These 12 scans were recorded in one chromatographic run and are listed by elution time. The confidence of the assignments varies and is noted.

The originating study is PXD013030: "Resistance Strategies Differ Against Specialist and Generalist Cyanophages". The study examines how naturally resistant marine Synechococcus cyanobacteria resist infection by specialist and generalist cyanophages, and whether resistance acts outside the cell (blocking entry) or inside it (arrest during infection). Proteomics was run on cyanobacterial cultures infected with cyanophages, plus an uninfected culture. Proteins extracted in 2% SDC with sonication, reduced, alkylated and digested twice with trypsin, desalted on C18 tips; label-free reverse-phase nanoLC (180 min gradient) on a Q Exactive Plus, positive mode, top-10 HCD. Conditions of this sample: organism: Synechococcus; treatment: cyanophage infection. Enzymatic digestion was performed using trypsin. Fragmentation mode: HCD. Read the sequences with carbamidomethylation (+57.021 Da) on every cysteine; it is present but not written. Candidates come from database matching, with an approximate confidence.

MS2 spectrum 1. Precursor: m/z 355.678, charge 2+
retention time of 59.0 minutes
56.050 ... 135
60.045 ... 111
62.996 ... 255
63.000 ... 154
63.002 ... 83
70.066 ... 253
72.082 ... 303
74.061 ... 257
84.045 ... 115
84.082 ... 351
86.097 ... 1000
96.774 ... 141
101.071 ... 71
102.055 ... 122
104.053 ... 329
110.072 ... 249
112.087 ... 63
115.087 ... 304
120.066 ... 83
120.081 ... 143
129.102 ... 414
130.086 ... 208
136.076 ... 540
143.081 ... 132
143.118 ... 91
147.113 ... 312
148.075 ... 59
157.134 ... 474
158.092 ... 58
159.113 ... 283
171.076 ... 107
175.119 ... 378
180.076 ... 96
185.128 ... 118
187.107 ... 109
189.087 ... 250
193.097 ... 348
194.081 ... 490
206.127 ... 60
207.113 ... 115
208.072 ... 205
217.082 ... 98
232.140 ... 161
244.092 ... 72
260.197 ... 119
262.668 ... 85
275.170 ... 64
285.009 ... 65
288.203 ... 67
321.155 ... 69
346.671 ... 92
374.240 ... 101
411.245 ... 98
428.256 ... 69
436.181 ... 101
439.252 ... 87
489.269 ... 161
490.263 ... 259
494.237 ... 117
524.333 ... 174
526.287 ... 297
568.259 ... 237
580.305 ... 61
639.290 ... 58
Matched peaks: no ion series assigned
Interpretation: not identified
Measured neutral mass: 709.341 Da

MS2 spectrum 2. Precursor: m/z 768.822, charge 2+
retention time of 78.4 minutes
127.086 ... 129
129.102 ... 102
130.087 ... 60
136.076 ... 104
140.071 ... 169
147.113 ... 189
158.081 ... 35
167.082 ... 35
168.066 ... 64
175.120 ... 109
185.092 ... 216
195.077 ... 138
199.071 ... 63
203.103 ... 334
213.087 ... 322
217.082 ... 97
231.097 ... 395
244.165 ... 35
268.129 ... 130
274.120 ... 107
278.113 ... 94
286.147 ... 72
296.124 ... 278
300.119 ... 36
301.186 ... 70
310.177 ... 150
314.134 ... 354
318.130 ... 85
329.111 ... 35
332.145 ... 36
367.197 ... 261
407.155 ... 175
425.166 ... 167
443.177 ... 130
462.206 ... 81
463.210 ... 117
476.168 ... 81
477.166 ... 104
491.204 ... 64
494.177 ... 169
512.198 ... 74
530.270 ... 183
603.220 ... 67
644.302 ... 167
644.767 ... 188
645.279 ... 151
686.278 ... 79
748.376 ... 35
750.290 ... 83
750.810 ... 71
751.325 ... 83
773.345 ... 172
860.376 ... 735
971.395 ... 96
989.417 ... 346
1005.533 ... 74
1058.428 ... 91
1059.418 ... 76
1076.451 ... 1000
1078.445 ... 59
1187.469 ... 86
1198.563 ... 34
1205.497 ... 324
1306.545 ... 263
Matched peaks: y_9 1076.451, y_7 860.376, b_2 231.097, b_3-H2O 314.134, y_8 989.417, a_2 203.103, y_10 1205.497, b_2-H2O 213.087, y_11 1306.545, y_3 367.197, y_1 147.113, y_11-H2O^2 644.767, internal Q[Deamidated]NY 407.155, y_6 773.345, y_5 644.302, y_2 310.177, b_4-H2O 443.177, Imm-Y 136.076, y_1-H2O 129.102, internal ES 217.082, internal NY 278.113, internal TES 318.130, y_9-NH3 1059.418, internal ES-H2O 199.071, y_1-NH3 130.087, b_3 332.145, internal TES-H2O 300.119
Interpretation: ETTESESQ[Deamidated]NYGYK, probability 0.65; ETTESESQN[Deamidated]YGYK, probability 0.35
Same sequence; the site is what is uncertain.
Measured neutral mass: 1535.629 Da

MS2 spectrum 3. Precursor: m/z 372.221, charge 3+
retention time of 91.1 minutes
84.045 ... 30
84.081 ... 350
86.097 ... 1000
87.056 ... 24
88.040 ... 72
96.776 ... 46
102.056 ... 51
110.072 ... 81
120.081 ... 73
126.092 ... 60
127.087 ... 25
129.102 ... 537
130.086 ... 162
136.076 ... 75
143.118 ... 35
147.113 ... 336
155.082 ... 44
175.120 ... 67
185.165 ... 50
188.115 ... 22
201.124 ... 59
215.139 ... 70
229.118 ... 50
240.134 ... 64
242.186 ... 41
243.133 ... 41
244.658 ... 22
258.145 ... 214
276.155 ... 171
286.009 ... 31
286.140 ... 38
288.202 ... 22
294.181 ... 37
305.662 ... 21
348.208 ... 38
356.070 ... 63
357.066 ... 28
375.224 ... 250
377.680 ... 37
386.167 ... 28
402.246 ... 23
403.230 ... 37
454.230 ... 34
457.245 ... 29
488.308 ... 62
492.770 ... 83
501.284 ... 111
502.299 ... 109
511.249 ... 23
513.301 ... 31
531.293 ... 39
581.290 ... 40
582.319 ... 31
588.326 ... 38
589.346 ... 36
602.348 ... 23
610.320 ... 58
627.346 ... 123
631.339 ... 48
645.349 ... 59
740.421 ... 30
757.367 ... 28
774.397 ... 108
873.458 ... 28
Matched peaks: Imm-L/I 86.097, y_1-H2O 129.102, Imm-K-NH3 84.081, y_1 147.113, y_3 375.224, y_2-H2O 258.145, y_2 276.155, y_1-NH3 130.086, b_6 627.346, y_9^2 501.284, y_7 774.397, y_9-NH3^2 492.770, Imm-D 88.040, y_4 488.308, internal VE-CO 201.124, b_6-NH3 610.320, Imm-E 102.056, internal VE 229.118, b_2 242.186, b_5 513.301, Imm-E-H2O 84.045, b_7 740.421, y_8 873.458, internal VGDN 386.167, y_7-NH3 757.367, Imm-N 87.056, y_5 602.348, y_3^2 188.115, y_4^2 244.658, b_6-NH3^2 305.662
Interpretation: IKVGDNLVEK, probability 0.99
Modifications: none
Measured neutral mass: 1113.641 Da

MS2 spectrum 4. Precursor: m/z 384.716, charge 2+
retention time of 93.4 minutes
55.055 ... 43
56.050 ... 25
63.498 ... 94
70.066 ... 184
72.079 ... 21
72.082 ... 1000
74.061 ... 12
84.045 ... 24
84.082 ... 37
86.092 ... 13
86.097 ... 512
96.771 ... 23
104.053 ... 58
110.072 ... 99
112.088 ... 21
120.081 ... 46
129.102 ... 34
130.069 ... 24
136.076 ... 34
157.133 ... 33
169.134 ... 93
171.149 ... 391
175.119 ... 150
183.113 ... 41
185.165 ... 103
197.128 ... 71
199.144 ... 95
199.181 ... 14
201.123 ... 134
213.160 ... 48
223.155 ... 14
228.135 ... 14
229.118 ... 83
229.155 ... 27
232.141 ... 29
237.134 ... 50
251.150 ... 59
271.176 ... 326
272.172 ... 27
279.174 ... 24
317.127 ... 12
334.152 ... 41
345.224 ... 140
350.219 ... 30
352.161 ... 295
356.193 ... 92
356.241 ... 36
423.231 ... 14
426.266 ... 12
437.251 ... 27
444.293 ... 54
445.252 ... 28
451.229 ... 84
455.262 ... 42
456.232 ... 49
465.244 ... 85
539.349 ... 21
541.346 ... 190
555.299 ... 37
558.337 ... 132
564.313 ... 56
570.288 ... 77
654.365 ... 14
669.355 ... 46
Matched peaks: Imm-V 72.082, Imm-L/I 86.097, a_2 171.149, internal DVH 352.161, y_2-H2O 201.123, Imm-H 110.072, b_2 199.144, y_3 356.193, internal DVHI 465.244, internal VDVH 451.229, y_5 570.288, internal HI 251.150, internal VH 237.134, y_6 669.355, y_4 455.262, internal VHI 350.219, y_4-H2O 437.251, internal HI-CO 223.155, y_4^2 228.135
Interpretation: VVDVHIS, probability 0.55
Measured neutral mass: 767.417 Da

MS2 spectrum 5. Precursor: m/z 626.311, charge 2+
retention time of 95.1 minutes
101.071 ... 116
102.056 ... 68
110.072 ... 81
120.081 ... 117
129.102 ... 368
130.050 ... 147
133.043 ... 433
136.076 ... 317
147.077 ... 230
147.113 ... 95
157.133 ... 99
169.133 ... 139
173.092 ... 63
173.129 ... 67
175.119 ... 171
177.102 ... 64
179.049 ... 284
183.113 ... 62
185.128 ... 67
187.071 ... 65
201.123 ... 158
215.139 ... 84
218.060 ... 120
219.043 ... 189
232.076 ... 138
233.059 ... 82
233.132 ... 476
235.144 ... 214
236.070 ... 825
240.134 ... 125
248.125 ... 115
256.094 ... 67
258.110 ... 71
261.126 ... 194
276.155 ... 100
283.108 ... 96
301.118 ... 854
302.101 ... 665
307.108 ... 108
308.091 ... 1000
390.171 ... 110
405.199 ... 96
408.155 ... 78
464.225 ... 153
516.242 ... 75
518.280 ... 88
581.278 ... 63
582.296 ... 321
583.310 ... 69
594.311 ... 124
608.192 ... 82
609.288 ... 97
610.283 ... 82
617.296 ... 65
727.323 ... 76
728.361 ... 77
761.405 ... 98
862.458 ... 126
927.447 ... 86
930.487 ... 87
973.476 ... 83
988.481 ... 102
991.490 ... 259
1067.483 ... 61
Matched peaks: a_2 233.132, y_9 991.490, b_2 261.126, y_1-H2O 130.050, y_8 862.458, prec-CH4SO^2 594.311, b_3 390.171, y_2 276.155, y_7 761.405, y_3 405.199, y_4 518.280, y_9-H2O 973.476, Imm-E 102.056, prec-H2O^2 617.296
Interpretation: M[Oxidation]IETSGVIEKE, probability 0.85
Modifications: oxidation on M1
Measured neutral mass: 1250.607 Da

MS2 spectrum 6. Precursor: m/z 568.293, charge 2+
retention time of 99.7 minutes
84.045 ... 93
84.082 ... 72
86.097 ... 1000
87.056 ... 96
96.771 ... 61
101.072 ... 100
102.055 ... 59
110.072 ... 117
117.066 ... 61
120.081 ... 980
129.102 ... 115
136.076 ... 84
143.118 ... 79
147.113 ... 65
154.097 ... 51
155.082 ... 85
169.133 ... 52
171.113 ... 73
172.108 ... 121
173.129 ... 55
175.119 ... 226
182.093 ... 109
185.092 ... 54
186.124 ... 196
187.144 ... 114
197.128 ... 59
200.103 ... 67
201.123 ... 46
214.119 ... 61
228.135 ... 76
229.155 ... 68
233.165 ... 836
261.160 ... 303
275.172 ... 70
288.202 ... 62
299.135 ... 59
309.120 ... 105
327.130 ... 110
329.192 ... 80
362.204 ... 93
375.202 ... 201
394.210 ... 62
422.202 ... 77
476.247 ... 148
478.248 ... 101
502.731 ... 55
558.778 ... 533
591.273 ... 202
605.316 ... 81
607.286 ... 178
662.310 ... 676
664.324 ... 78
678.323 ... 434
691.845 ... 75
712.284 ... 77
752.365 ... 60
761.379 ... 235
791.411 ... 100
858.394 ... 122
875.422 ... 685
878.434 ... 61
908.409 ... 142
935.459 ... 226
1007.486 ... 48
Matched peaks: Imm-L/I 86.097, Imm-F 120.081, a_2 233.165, y_9 875.422, y_7 662.310, b_2 261.160, y_8 761.379, y_6 591.273, b_3 375.202, internal NV-CO 186.124, y_5 476.247, y_9-NH3 858.394, y_1-H2O 129.102, Imm-N 87.056, y_4 362.204, internal VA-CO 143.118, internal LN 228.135, internal VA 171.113, Imm-K-NH3 84.082, y_3 275.172, y_1 147.113, internal NV 214.119, y_2-NH3 201.123
Interpretation: FLNVADNSGAK, probability 0.99
Modifications: none
Measured neutral mass: 1134.571 Da

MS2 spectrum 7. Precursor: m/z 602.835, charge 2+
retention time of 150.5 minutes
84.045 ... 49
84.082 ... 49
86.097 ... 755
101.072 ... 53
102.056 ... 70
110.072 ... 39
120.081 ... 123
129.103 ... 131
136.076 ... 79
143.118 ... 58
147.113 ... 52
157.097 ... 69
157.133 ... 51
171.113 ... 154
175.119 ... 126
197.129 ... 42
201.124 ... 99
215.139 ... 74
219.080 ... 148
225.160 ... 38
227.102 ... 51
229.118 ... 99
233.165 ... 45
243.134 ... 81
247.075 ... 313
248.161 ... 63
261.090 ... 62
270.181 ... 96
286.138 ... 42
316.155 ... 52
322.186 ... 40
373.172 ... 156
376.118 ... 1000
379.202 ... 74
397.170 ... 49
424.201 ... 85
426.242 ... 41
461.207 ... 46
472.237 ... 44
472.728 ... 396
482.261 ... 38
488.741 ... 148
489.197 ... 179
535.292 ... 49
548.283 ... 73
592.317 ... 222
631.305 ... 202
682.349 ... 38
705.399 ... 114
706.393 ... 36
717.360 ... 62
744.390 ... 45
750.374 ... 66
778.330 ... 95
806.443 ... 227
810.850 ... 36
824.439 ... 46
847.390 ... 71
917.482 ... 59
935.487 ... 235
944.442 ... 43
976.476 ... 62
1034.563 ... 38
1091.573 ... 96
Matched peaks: Imm-L/I 86.097, y_9 935.487, y_8 806.443, y_6 592.317, b_2 171.113, y_1-H2O 129.103, y_7 705.399, b_3 270.181, y_11 1091.573, y_3 379.202, Imm-E 102.056, y_2 248.161, y_9-H2O 917.482, a_2 143.118, y_1 147.113, Imm-E-H2O 84.045, Imm-K-NH3 84.082, y_5 535.292, internal GVE 286.138, b_5-H2O 482.261, y_10 1034.563
Interpretation: LGVETLGGVMTK, probability 0.99
Modifications: none
Measured neutral mass: 1203.655 Da

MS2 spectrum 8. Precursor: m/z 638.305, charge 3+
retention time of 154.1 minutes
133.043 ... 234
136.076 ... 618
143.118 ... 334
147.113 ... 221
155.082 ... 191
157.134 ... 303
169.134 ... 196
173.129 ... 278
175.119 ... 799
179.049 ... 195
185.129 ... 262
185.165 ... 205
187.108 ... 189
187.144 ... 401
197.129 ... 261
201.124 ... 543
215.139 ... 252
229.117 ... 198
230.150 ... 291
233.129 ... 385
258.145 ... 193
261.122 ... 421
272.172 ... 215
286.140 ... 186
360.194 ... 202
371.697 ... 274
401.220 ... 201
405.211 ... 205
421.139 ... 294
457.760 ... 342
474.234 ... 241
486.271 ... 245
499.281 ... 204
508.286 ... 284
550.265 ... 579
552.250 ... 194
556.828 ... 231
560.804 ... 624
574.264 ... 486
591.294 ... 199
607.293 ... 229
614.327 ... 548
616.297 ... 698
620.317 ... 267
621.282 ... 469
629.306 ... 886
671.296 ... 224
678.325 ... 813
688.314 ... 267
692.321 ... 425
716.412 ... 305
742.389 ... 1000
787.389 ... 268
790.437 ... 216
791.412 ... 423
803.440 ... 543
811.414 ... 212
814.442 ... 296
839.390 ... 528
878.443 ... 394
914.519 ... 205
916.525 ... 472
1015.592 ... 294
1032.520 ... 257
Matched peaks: y_5 678.325, y_1 175.119, y_4 550.265, y_5-CH4SO 614.327, y_6 791.412, y_7 878.443, y_7-CH4SO 814.442, b_6 787.389, b_5 688.314, y_4-CH4SO 486.271, Imm-C(cam) 133.043, b_5-NH3 671.296
Interpretation: QQHFFVSCSLQDM[Oxidation]IR selected as M+1, probability 0.75; QQHFFVSCSLQDM[Oxidation]LR selected as M+1, probability 0.25
The I/L forms fit the peaks equally well.
Measured neutral mass: 1911.893 Da (M+1 peak)

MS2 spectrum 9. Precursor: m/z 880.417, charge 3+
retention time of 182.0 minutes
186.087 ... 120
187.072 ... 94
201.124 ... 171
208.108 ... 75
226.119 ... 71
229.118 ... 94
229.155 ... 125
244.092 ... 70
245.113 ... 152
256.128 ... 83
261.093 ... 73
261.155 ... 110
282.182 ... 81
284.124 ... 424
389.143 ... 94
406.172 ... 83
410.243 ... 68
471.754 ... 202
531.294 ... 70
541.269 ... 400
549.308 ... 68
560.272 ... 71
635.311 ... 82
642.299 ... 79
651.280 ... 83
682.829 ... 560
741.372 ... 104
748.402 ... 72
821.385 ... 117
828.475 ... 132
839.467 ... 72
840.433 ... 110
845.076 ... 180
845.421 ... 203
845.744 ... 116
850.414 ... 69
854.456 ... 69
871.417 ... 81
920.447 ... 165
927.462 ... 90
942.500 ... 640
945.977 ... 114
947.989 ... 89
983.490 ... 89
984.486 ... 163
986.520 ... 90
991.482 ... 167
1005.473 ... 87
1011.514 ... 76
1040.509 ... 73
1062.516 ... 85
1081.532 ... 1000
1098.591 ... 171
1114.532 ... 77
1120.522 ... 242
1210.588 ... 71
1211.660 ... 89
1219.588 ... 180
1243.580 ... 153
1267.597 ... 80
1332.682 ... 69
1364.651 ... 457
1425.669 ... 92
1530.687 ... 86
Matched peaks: b_9 isotope 984.486, b_11 1243.580, b_2 186.087, y_2 261.155, b_7 741.372, b_4-NH3 389.143, b_9 983.490, b_4 406.172, b_6 642.299, b_10 1114.532, b_8 854.456
Interpretation: GQYGHVVIEMEPGEP[Oxidation]GSGFEFINK selected as M+2, probability 0.20; GQYGHVVIEMEP[Oxidation]GEPGSGFEFINK selected as M+2, probability 0.20
Same sequence; the site is what is uncertain.
Measured neutral mass: 2638.229 Da (M+2 peak)

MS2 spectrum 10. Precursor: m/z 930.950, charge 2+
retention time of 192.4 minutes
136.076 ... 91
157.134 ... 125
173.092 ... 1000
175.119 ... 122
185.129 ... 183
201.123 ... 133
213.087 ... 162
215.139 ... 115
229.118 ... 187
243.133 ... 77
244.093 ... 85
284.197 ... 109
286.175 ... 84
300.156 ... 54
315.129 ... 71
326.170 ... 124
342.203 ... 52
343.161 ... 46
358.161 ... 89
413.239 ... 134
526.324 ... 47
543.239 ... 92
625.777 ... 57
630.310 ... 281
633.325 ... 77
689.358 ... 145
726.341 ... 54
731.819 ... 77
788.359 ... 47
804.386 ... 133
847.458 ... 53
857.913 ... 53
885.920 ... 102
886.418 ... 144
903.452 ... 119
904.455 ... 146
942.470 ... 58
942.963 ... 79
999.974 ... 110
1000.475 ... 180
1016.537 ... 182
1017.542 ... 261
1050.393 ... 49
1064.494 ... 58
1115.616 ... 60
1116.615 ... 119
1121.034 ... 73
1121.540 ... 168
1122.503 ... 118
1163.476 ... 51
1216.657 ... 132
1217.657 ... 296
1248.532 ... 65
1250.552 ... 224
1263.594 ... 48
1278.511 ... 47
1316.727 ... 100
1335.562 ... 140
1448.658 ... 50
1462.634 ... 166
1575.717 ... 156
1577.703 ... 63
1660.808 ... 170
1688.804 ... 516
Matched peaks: y_2 173.092, b_15 1688.804, b_11 1250.552, b_2 185.129, a_15 1660.808, b_13 1462.634, b_14 1575.717, y_12 1335.562, b_4 413.239, a_2 157.134, internal PDL 326.170, b_10 1122.503, b_3 284.197, y_3 286.175, y_11 1248.532, y_14 1577.703, internal IVE 342.203, y_13 1448.658, b_5 526.324
Interpretation: AIVELSDEQDQPDLLPG and a sodium ion in place of a proton (+21.982 Da), position not fixed by the fragments, probability 0.90
Measured neutral mass: 1859.885 Da

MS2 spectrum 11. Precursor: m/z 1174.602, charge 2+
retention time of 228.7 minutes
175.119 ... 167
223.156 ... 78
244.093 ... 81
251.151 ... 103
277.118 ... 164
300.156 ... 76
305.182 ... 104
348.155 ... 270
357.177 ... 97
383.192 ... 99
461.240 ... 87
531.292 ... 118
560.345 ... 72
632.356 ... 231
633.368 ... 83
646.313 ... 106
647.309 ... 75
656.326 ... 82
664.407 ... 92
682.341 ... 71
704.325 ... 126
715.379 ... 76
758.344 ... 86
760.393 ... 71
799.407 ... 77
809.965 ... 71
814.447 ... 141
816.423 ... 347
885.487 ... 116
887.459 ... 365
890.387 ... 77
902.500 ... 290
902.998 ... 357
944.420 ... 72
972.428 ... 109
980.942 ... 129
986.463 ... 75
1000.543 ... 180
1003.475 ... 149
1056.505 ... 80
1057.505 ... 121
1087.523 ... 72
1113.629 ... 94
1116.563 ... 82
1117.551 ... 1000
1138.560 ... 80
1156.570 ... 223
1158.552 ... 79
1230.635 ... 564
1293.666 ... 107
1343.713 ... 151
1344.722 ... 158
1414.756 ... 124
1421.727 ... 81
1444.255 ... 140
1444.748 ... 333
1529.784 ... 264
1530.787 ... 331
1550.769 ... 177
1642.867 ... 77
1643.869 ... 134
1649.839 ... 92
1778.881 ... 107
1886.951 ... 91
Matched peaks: y_10 1117.551, y_11 1230.635, y_14 isotope 1530.787, b_3 348.155, y_14 1529.784, y_6 632.356, y_1 175.119, b_2 277.118, y_12 isotope 1344.722, y_12 1343.713, b_9 1003.475, y_15 isotope 1643.869, b_6 704.325, y_13 1414.756, internal IDQ 357.177, b_4 461.240, b_10 1116.563, y_15 1642.867, y_8-NH3 890.387, b_7-H2O 799.407, internal AID 300.156
Interpretation: FEAIDQIDAILPLCDGVMVAR selected as M+2, probability 0.99
Modifications: only the fixed ones
Measured neutral mass: 2347.189 Da (M+2 peak)

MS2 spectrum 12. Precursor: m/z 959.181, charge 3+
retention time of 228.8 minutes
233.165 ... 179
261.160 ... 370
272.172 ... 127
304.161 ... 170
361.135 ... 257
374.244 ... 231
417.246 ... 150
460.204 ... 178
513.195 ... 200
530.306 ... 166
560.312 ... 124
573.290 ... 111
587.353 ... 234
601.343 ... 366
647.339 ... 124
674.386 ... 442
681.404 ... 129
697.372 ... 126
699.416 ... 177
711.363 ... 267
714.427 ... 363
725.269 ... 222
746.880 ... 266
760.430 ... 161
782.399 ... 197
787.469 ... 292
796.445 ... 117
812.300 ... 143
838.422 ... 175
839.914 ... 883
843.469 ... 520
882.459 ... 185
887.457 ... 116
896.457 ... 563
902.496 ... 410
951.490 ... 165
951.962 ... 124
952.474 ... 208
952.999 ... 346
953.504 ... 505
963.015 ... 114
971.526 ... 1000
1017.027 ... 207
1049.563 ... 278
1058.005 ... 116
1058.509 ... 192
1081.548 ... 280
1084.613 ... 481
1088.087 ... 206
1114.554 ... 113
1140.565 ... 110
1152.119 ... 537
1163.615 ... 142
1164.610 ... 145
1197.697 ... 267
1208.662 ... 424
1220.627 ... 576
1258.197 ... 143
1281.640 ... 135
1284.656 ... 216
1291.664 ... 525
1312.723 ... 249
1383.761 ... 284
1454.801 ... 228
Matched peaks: no ion series assigned
Interpretation: no peptide assigned
Measured neutral mass: 2874.521 Da